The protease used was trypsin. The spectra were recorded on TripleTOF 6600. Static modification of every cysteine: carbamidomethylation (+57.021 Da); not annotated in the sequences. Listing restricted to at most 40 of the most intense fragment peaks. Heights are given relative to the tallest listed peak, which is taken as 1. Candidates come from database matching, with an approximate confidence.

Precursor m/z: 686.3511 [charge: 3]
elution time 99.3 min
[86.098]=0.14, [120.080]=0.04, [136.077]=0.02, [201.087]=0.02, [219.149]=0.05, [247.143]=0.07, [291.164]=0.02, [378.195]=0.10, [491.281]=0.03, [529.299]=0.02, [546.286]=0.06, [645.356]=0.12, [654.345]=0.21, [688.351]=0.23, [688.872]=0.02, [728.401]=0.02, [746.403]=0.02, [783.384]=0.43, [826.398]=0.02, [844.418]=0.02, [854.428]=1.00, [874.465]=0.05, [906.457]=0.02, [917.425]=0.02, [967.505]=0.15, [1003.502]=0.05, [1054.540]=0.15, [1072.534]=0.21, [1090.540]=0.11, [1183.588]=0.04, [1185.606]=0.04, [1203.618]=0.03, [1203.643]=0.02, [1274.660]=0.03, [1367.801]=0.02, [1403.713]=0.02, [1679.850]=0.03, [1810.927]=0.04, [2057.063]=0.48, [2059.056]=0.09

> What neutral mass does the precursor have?
2056.031 Da, i.e. (m/z − 1.00728) × 3.

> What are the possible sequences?
VFLGEVTQESIAEYLSSGK
Est. probability: 99%

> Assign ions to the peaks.
imm L/I 86.098
imm F 120.080
imm Y 136.077
int. AE 201.087
a2 219.149
b2 247.143
y3 291.164
y4 378.195
y5 491.281
b5 546.286
b6 645.356
y6 654.345
b7-H2O 728.401
b7 746.403
y7 783.384
y8 854.428
b8 874.465
y9 967.505
b9 1003.502
y10 1054.540
b10-H2O 1072.534
b10 1090.540
y11 1183.588
b11-H2O 1185.606
b11 1203.618
b12 1274.660
b13 1403.713
b15 1679.850
y17 1810.927

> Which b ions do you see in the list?
b2, b5, b6, b7, b8, b9, b10, b11, b12, b13 and b15.

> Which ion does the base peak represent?
The ion at m/z 854.428 is y8, corresponding to the last 8 residues (AEYLSSGK), charge 1+.

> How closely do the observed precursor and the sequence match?
The expected m/z is 686.3528, making the error -2.4 ppm.